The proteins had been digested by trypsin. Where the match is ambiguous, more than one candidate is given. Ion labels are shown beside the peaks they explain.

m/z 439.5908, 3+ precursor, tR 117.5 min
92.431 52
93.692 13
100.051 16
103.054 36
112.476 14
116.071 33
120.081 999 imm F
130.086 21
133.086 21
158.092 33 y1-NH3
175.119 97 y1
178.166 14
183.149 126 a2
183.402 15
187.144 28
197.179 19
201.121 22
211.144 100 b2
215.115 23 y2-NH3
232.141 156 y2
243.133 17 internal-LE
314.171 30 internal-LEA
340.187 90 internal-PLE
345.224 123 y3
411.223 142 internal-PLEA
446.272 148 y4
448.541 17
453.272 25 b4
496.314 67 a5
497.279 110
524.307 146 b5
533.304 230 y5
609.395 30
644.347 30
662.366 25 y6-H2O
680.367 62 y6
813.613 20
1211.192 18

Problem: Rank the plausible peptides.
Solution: LPLEALFSTLGR - 0.99

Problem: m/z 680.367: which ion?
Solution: What appears at m/z 680.367 is y6, namely the last 6 residues (FSTLGR), charge 1+.

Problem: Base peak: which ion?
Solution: Assignment for m/z 120.081: imm F, i.e. the immonium ion of phenylalanine.

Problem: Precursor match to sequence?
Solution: We calculate m/z 439.5906, so the error is +0.4 ppm.

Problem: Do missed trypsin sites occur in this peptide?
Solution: Missed cleavages: none.